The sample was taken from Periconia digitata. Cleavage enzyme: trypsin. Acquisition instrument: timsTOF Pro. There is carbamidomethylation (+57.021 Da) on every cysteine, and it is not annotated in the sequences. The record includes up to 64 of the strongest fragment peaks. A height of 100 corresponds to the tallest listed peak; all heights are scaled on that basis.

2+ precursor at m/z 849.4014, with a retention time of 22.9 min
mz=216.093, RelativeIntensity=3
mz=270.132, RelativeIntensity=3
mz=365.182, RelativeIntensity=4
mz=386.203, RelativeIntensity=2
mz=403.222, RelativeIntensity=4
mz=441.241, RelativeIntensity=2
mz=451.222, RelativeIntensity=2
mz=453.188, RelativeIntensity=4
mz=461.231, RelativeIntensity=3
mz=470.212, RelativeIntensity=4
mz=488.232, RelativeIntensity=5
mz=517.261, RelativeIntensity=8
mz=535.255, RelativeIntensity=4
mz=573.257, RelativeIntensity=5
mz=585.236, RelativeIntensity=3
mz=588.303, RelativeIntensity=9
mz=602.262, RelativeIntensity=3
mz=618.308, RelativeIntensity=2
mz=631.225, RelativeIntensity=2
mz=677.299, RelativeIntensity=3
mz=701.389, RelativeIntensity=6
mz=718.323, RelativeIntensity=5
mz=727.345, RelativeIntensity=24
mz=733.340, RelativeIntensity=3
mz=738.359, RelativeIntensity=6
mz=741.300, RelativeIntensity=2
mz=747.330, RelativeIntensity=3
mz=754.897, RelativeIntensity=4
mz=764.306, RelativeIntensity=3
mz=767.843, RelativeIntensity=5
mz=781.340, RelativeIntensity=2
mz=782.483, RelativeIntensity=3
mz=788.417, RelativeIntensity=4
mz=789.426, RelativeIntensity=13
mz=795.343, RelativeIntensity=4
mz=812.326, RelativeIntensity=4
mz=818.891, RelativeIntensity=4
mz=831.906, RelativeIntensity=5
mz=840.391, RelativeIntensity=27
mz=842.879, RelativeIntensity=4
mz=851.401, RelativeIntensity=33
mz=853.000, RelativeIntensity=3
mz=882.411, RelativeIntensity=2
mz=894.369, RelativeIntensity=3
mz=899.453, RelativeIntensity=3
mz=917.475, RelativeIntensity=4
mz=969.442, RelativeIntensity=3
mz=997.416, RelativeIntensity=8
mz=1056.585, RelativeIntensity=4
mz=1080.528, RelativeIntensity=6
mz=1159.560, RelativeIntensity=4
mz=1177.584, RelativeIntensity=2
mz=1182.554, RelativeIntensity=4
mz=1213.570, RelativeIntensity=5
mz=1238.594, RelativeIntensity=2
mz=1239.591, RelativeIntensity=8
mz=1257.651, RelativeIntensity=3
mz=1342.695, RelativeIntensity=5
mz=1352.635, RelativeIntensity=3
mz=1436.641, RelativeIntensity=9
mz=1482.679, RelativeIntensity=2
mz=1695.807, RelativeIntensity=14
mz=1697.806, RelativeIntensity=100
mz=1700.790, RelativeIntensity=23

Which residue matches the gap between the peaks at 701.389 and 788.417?
The spacing comes out at 87.028. That corresponds to serine (S), residue mass 87.032.

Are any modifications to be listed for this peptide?
No, nothing to report.

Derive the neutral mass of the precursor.
1696.788 Da, calculated as (m/z − 1.00728) × 2.

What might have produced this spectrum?
1) MLTNGTYESLANANAK (very strong)

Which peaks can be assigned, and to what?
y4-17 386.203, y4 403.222, y5 517.261, y6 588.303, y7 701.389, y14(2+) 727.345, b7 781.340, y8 788.417, precursor-18(2+) 840.391, y9-18 899.453, y9 917.475, b9 997.416, y10 1080.528, y12 1238.594, y13 1352.635, y14-17 1436.641, precursor 1697.806

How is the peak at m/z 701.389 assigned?
m/z 701.389 is y7: the last 7 residues (LANANAK), charge 1+.

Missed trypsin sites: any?
Count: 0.

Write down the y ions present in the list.
y4, y5, y6, y7, y8, y9, y10, y12, y13 and y14.